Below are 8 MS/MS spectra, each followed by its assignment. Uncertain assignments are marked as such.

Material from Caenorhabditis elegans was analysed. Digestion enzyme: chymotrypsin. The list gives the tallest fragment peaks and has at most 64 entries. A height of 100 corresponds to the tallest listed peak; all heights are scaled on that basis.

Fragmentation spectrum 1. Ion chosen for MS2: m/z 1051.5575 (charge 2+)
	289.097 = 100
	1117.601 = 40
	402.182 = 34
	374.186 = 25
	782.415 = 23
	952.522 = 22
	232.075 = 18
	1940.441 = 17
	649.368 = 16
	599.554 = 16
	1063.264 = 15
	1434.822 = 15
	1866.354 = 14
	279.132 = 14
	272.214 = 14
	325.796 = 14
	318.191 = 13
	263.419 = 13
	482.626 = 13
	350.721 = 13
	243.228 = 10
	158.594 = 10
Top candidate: C[Carbamidomethyl]AGLVGGLGVTPSGNIGKGAAVF (possible, 60%)
Fragment annotation:
	289.097 = 100 <b3+>
	1117.601 = 40 <y12+>
	402.182 = 34 <b4+>
	374.186 = 25 <a4+>
	782.415 = 23 <unknown>
	952.522 = 22 <unknown>
	232.075 = 18 <b2+>
	1940.441 = 17 <unknown>
	649.368 = 16 <y7+>
	599.554 = 16 <unknown>
	1063.264 = 15 <unknown>
	1434.822 = 15 <unknown>
	1866.354 = 14 <unknown>
	279.132 = 14 <unknown>
	272.214 = 14 <unknown>
	325.796 = 14 <unknown>
	318.191 = 13 <unknown>
	263.419 = 13 <unknown>
	482.626 = 13 <unknown>
	350.721 = 13 <unknown>
	243.228 = 10 <unknown>
	158.594 = 10 <unknown>

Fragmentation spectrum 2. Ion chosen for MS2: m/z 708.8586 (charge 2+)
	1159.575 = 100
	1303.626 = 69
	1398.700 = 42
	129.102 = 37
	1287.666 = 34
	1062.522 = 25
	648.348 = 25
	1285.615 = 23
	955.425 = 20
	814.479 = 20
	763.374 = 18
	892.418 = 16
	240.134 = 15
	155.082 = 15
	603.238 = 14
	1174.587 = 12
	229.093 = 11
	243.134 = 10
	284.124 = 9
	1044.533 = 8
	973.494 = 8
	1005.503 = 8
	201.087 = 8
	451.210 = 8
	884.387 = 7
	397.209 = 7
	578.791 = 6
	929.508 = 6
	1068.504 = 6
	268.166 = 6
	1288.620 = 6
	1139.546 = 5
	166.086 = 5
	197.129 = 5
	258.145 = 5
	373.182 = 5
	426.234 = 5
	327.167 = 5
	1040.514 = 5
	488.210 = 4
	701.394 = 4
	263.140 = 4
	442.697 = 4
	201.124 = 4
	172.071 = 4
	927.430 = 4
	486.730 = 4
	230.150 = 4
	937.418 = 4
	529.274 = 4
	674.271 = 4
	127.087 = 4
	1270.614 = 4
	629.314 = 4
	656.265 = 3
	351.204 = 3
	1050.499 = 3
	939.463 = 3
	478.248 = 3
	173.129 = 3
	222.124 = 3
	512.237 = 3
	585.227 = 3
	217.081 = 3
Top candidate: ESRDDAARAIAEL (confident, 99%)
Fragment annotation:
	1159.575 = 100 <unknown>
	1303.626 = 69 <unknown>
	1398.700 = 42 <unknown>
	129.102 = 37 <unknown>
	1287.666 = 34 <y12+>
	1062.522 = 25 <unknown>
	648.348 = 25 <unknown>
	1285.615 = 23 <b12+>
	955.425 = 20 <b9-NH3+>
	814.479 = 20 <y8+>
	763.374 = 18 <unknown>
	892.418 = 16 <unknown>
	240.134 = 15 <unknown>
	155.082 = 15 <unknown>
	603.238 = 14 <b5+>
	1174.587 = 12 <unknown>
	229.093 = 11 <unknown>
	243.134 = 10 <y2-H2O+>
	284.124 = 9 <unknown>
	1044.533 = 8 <y10+>
	973.494 = 8 <unknown>
	1005.503 = 8 <unknown>
	201.087 = 8 <unknown>
	451.210 = 8 <b8++>
	884.387 = 7 <b8-NH3+>
	397.209 = 7 <unknown>
	578.791 = 6 <b11++>
	929.508 = 6 <y9+>
	1068.504 = 6 <b10-NH3+>
	268.166 = 6 <unknown>
	1288.620 = 6 <unknown>
	1139.546 = 5 <b11-NH3+>
	166.086 = 5 <unknown>
	197.129 = 5 <unknown>
	258.145 = 5 <unknown>
	373.182 = 5 <b3+>
	426.234 = 5 <unknown>
	327.167 = 5 <unknown>
	1040.514 = 5 <unknown>
	488.210 = 4 <b4+>
	701.394 = 4 <unknown>
	263.140 = 4 <unknown>
	442.697 = 4 <b8-NH3++>
	201.124 = 4 <unknown>
	172.071 = 4 <unknown>
	927.430 = 4 <unknown>
	486.730 = 4 <b9++>
	230.150 = 4 <unknown>
	937.418 = 4 <unknown>
	529.274 = 4 <unknown>
	674.271 = 4 <b6+>
	127.087 = 4 <unknown>
	1270.614 = 4 <unknown>
	629.314 = 4 <unknown>
	656.265 = 3 <b6-H2O+>
	351.204 = 3 <unknown>
	1050.499 = 3 <unknown>
	939.463 = 3 <unknown>
	478.248 = 3 <unknown>
	173.129 = 3 <unknown>
	222.124 = 3 <unknown>
	512.237 = 3 <unknown>
	585.227 = 3 <b5-H2O+>
	217.081 = 3 <b2+>

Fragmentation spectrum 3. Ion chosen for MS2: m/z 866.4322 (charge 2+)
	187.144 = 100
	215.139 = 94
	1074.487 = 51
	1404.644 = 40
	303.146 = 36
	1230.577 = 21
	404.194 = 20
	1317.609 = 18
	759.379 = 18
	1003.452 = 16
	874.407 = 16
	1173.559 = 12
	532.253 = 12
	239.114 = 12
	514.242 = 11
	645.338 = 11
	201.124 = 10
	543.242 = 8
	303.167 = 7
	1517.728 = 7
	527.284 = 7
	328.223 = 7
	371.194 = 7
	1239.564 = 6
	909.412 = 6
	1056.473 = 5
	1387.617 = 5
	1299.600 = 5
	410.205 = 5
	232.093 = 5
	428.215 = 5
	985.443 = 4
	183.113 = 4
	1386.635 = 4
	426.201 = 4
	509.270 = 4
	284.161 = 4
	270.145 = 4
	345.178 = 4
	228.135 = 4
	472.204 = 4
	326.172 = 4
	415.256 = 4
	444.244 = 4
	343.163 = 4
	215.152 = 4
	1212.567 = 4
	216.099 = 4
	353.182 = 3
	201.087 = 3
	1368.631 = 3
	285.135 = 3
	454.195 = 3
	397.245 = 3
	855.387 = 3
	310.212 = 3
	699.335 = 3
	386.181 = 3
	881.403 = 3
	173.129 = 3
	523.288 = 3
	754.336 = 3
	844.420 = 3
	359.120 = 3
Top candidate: unknown

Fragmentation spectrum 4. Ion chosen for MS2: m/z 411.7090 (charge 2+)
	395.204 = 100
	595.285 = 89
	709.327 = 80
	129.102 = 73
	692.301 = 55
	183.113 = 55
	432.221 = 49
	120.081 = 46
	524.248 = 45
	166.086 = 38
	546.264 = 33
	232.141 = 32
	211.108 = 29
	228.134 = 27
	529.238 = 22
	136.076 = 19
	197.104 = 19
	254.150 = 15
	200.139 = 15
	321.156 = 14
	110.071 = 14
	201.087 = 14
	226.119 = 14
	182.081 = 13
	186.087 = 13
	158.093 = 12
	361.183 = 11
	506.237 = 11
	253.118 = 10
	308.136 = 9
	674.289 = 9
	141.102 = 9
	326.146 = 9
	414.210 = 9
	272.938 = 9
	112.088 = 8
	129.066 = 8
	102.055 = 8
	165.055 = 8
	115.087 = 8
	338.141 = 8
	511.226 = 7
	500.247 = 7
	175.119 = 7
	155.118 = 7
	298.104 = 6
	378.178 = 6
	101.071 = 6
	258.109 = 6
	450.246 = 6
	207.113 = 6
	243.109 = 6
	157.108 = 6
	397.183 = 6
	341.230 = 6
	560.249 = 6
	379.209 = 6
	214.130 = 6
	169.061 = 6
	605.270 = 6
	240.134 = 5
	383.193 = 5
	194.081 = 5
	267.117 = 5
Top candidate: LNAEGRY (probable, 95%)
Fragment annotation:
	395.204 = 100 <y3+>
	595.285 = 89 <y5+>
	709.327 = 80 <y6+>
	129.102 = 73 <unknown>
	692.301 = 55 <y6-NH3+>
	183.113 = 55 <unknown>
	432.221 = 49 <unknown>
	120.081 = 46 <unknown>
	524.248 = 45 <y4+>
	166.086 = 38 <unknown>
	546.264 = 33 <unknown>
	232.141 = 32 <unknown>
	211.108 = 29 <b2-NH3+>
	228.134 = 27 <b2+>
	529.238 = 22 <unknown>
	136.076 = 19 <imm Y>
	197.104 = 19 <unknown>
	254.150 = 15 <unknown>
	200.139 = 15 <a2+>
	321.156 = 14 <y2-NH3+>
	110.071 = 14 <unknown>
	201.087 = 14 <int AE>
	226.119 = 14 <unknown>
	182.081 = 13 <y1+>
	186.087 = 13 <int NA>
	158.093 = 12 <int NA-CO>
	361.183 = 11 <unknown>
	506.237 = 11 <y4-H2O+>
	253.118 = 10 <unknown>
	308.136 = 9 <unknown>
	674.289 = 9 <unknown>
	141.102 = 9 <unknown>
	326.146 = 9 <unknown>
	414.210 = 9 <int AEGR>
	272.938 = 9 <unknown>
	112.088 = 8 <imm R-NH3>
	129.066 = 8 <unknown>
	102.055 = 8 <imm E>
	165.055 = 8 <unknown>
	115.087 = 8 <unknown>
	338.141 = 8 <unknown>
	511.226 = 7 <unknown>
	500.247 = 7 <unknown>
	175.119 = 7 <unknown>
	155.118 = 7 <unknown>
	298.104 = 6 <unknown>
	378.178 = 6 <y3-NH3+>
	101.071 = 6 <unknown>
	258.109 = 6 <int AEG>
	450.246 = 6 <unknown>
	207.113 = 6 <unknown>
	243.109 = 6 <unknown>
	157.108 = 6 <unknown>
	397.183 = 6 <unknown>
	341.230 = 6 <unknown>
	560.249 = 6 <unknown>
	379.209 = 6 <unknown>
	214.130 = 6 <int GR>
	169.061 = 6 <unknown>
	605.270 = 6 <unknown>
	240.134 = 5 <unknown>
	383.193 = 5 <unknown>
	194.081 = 5 <unknown>
	267.117 = 5 <unknown>

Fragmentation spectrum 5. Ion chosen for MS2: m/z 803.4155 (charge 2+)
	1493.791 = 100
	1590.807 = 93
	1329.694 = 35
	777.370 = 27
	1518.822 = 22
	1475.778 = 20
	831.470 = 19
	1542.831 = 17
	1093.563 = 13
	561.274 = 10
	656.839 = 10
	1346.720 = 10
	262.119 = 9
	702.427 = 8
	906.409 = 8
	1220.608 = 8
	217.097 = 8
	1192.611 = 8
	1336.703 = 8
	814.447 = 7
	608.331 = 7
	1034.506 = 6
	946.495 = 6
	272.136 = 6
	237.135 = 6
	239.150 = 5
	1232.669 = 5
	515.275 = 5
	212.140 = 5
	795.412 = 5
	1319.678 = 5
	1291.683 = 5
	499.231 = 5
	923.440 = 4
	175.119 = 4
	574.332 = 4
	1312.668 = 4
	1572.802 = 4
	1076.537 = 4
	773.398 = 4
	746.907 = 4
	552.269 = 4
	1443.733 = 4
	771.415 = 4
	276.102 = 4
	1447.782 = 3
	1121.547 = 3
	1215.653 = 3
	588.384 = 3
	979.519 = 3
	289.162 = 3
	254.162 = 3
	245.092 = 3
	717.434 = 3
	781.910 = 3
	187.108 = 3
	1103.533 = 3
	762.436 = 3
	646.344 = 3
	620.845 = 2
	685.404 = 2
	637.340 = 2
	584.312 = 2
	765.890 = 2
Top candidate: no confident match

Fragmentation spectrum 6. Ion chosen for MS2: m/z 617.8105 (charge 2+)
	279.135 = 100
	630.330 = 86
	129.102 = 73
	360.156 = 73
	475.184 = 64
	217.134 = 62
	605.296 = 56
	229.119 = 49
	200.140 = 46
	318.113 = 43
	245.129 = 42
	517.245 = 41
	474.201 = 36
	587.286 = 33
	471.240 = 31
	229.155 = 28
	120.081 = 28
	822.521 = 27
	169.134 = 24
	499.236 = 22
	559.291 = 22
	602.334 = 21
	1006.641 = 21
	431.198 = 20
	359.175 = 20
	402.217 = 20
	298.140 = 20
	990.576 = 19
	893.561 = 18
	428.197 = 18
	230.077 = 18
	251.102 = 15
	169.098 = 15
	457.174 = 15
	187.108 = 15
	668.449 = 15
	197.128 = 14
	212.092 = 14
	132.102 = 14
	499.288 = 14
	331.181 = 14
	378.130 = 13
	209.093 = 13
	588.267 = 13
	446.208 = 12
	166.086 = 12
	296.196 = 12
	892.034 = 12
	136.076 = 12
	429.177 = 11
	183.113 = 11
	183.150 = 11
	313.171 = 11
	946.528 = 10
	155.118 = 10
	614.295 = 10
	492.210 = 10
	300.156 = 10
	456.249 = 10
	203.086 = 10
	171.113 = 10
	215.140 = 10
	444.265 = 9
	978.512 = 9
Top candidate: AKMADIPFDNL (probable, 95%)
Fragment annotation:
	279.135 = 100 <unknown>
	630.330 = 86 <b6+>
	129.102 = 73 <unknown>
	360.156 = 73 <int PFD>
	475.184 = 64 <unknown>
	217.134 = 62 <unknown>
	605.296 = 56 <y5+>
	229.119 = 49 <y2-NH3+>
	200.140 = 46 <b2+>
	318.113 = 43 <int MAD>
	245.129 = 42 <unknown>
	517.245 = 41 <b5+>
	474.201 = 36 <int PFDN>
	587.286 = 33 <y5-H2O+>
	471.240 = 31 <unknown>
	229.155 = 28 <unknown>
	120.081 = 28 <imm F>
	822.521 = 27 <unknown>
	169.134 = 24 <unknown>
	499.236 = 22 <b5-H2O+>
	559.291 = 22 <unknown>
	602.334 = 21 <a6+>
	1006.641 = 21 <unknown>
	431.198 = 20 <int MADI>
	359.175 = 20 <unknown>
	402.217 = 20 <b4+>
	298.140 = 20 <unknown>
	990.576 = 19 <unknown>
	893.561 = 18 <unknown>
	428.197 = 18 <unknown>
	230.077 = 18 <unknown>
	251.102 = 15 <unknown>
	169.098 = 15 <unknown>
	457.174 = 15 <unknown>
	187.108 = 15 <unknown>
	668.449 = 15 <unknown>
	197.128 = 14 <unknown>
	212.092 = 14 <unknown>
	132.102 = 14 <y1+>
	499.288 = 14 <unknown>
	331.181 = 14 <b3+>
	378.130 = 13 <unknown>
	209.093 = 13 <unknown>
	588.267 = 13 <y5-NH3+>
	446.208 = 12 <int KMAD>
	166.086 = 12 <unknown>
	296.196 = 12 <unknown>
	892.034 = 12 <unknown>
	136.076 = 12 <unknown>
	429.177 = 11 <unknown>
	183.113 = 11 <b2-NH3+>
	183.150 = 11 <unknown>
	313.171 = 11 <b3-H2O+>
	946.528 = 10 <unknown>
	155.118 = 10 <unknown>
	614.295 = 10 <unknown>
	492.210 = 10 <unknown>
	300.156 = 10 <int ADI>
	456.249 = 10 <unknown>
	203.086 = 10 <unknown>
	171.113 = 10 <unknown>
	215.140 = 10 <unknown>
	444.265 = 9 <unknown>
	978.512 = 9 <unknown>

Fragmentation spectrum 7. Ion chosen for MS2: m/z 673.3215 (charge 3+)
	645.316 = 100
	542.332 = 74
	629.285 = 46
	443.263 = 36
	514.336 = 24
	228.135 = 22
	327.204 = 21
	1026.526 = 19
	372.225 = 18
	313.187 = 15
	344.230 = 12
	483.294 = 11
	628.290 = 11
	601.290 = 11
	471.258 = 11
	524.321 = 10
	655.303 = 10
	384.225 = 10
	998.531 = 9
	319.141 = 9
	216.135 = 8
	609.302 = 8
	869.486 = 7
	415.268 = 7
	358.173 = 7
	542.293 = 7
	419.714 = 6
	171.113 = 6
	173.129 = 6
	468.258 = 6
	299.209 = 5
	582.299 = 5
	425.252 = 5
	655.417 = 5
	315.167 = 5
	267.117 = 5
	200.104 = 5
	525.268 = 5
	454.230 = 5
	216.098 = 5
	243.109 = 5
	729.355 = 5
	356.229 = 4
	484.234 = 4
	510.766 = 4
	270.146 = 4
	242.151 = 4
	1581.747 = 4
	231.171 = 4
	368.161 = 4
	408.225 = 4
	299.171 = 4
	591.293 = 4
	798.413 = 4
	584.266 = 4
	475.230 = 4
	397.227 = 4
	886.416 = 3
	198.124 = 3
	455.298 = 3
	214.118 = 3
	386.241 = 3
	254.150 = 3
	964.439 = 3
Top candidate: not identified

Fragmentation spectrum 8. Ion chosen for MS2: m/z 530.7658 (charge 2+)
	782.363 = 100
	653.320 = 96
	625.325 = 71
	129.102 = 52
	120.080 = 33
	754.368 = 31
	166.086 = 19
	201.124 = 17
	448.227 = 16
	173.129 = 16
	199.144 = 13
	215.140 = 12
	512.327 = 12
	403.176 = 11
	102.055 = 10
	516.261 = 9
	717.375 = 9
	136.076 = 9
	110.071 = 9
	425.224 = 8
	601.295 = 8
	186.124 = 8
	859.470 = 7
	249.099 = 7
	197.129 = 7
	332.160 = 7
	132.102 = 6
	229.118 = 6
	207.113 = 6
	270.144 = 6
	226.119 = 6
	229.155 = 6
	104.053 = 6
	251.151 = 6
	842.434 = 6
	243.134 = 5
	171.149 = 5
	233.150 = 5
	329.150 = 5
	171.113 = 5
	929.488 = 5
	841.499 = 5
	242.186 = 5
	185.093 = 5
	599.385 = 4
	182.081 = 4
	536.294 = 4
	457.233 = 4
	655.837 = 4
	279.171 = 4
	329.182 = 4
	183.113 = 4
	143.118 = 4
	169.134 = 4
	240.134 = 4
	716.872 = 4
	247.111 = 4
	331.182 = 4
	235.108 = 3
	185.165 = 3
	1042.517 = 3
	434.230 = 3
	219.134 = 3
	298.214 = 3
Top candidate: MDRLHELF (probable, 90%)
Fragment annotation:
	782.363 = 100 <b6+>
	653.320 = 96 <b5+>
	625.325 = 71 <a5+>
	129.102 = 52 <unknown>
	120.080 = 33 <imm F>
	754.368 = 31 <a6+>
	166.086 = 19 <y1+>
	201.124 = 17 <unknown>
	448.227 = 16 <b7++>
	173.129 = 16 <unknown>
	199.144 = 13 <unknown>
	215.140 = 12 <unknown>
	512.327 = 12 <unknown>
	403.176 = 11 <b3+>
	102.055 = 10 <imm E>
	516.261 = 9 <b4+>
	717.375 = 9 <unknown>
	136.076 = 9 <unknown>
	110.071 = 9 <imm H>
	425.224 = 8 <unknown>
	601.295 = 8 <unknown>
	186.124 = 8 <unknown>
	859.470 = 7 <unknown>
	249.099 = 7 <unknown>
	197.129 = 7 <unknown>
	332.160 = 7 <unknown>
	132.102 = 6 <unknown>
	229.118 = 6 <unknown>
	207.113 = 6 <unknown>
	270.144 = 6 <unknown>
	226.119 = 6 <unknown>
	229.155 = 6 <unknown>
	104.053 = 6 <imm M>
	251.151 = 6 <unknown>
	842.434 = 6 <unknown>
	243.134 = 5 <unknown>
	171.149 = 5 <unknown>
	233.150 = 5 <unknown>
	329.150 = 5 <unknown>
	171.113 = 5 <unknown>
	929.488 = 5 <y7+>
	841.499 = 5 <unknown>
	242.186 = 5 <unknown>
	185.093 = 5 <unknown>
	599.385 = 4 <unknown>
	182.081 = 4 <unknown>
	536.294 = 4 <int RLHE>
	457.233 = 4 <unknown>
	655.837 = 4 <unknown>
	279.171 = 4 <y2+>
	329.182 = 4 <unknown>
	183.113 = 4 <unknown>
	143.118 = 4 <unknown>
	169.134 = 4 <unknown>
	240.134 = 4 <unknown>
	716.872 = 4 <unknown>
	247.111 = 4 <unknown>
	331.182 = 4 <unknown>
	235.108 = 3 <unknown>
	185.165 = 3 <unknown>
	1042.517 = 3 <unknown>
	434.230 = 3 <unknown>
	219.134 = 3 <unknown>
	298.214 = 3 <unknown>